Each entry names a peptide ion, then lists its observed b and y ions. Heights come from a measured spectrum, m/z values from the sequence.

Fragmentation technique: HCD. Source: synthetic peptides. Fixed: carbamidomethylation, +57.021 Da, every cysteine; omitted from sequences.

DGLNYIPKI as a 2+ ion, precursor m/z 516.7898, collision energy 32
132.102|20 (y1);
173.056|70 (b2);
260.197|160 (y2);
286.140|80 (b3);
357.250|1000 (y3);
400.183|60 (b4);
470.334|130 (y4);
563.246|100 (b5);
633.397|70 (y5);
747.440|140 (y6);
860.524|10 (y7)

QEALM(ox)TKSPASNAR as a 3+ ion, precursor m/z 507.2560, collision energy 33
175.119|60 (y1);
246.156|20 (y2);
258.108|40 (b2);
308.164|370 (y6^2+);
329.146|20 (b3);
351.680|80 (y7^2+);
360.199|70 (y3);
415.728|60 (y8^2+);
447.231|370 (y4);
466.251|60 (y9^2+);
518.268|300 (y5);
539.769|300 (y10^2+);
596.311|130 (y11^2+);
615.321|1000 (y6);
631.830|200 (y12^2+);
696.351|60 (y13^2+);
702.353|680 (y7);
830.448|80 (y8);
931.496|80 (y9)

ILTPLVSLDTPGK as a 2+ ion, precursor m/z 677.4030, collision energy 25
147.113|10 (y1);
227.175|630 (b2);
301.187|100 (y3);
328.223|440 (b3);
402.235|90 (y4);
513.795|870 (y10^2+);
517.262|40 (y5);
538.360|20 (b5);
564.319|840 (y11^2+);
630.346|50 (y6);
637.428|40 (b6);
717.378|290 (y7);
816.446|200 (y8);
929.530|80 (y9);
1026.583|1000 (y10);
1127.631|410 (y11);
1240.715|30 (y12)

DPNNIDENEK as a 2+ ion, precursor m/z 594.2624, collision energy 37
147.113|250 (y1);
213.087|230 (b2);
276.155|170 (y2);
327.130|140 (b3);
374.180|20 (y6^2+);
390.198|410 (y3);
441.173|210 (b4);
519.241|440 (y4);
536.749|90 (y9^2+);
554.257|80 (b5);
634.268|1000 (y5);
669.284|10 (b6);
747.352|360 (y6);
798.326|10 (b7);
861.395|330 (y7);
975.438|260 (y8)

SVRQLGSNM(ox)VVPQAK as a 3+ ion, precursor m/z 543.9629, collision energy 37
147.113|100 (y1);
187.108|20 (b2);
218.150|150 (y2);
343.209|70 (b3);
346.208|50 (y3);
421.728|60 (b8^2+);
443.261|1000 (y4);
471.267|60 (b4);
495.245|130 (b9^2+);
542.330|340 (y5);
584.352|110 (b5);
641.398|230 (y6);
728.405|120 (b7);
842.448|250 (b8);
989.483|70 (b9);
1088.552|20 (b10)

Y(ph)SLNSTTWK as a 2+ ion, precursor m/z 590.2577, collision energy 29
147.113|340 (y1);
331.069|360 (b2);
333.192|220 (y2);
434.240|70 (y3);
444.153|70 (b3);
535.287|110 (y4);
622.320|500 (y5);
736.362|1000 (y6);
849.446|400 (y7);
936.479|210 (y8)

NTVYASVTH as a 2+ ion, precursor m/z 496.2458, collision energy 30
156.077|370 (y1);
216.098|500 (b2);
257.124|520 (y2);
315.166|180 (b3);
339.166|30 (y6^2+);
356.193|90 (y3);
443.225|220 (y4);
514.262|410 (y5);
677.325|1000 (y6);
776.394|410 (y7);
877.441|20 (y8)

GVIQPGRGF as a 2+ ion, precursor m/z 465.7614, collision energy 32
157.097|60 (b2);
166.086|20 (y1);
223.108|20 (y2);
267.145|40 (y5^2+);
270.181|70 (b3);
379.209|10 (y3);
436.230|40 (y4);
533.283|1000 (y5);
661.342|240 (y6);
774.426|130 (y7)

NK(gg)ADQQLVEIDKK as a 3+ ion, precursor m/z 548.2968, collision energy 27
147.113|80 (y1);
272.130|10 (b4^2+);
275.208|370 (y2);
316.684|20 (y5^2+);
336.159|170 (b5^2+);
357.188|330 (b2);
366.219|150 (y6^2+);
390.235|90 (y3);
400.188|310 (b6^2+);
422.761|60 (y7^2+);
428.225|80 (b3);
456.730|160 (b7^2+);
486.790|40 (y8^2+);
503.319|220 (y4);
506.265|40 (b8^2+);
550.819|80 (y9^2+);
570.786|30 (b9^2+);
608.333|150 (y10^2+);
632.361|760 (y5);
643.851|860 (y11^2+);
671.311|180 (b5);
684.841|10 (b11^2+);
731.430|1000 (y6);
764.920|230 (y12^2+);
799.369|540 (b6);
844.514|360 (y7);
912.453|190 (b7);
972.572|50 (y8);
1011.522|40 (b8);
1140.564|20 (b9)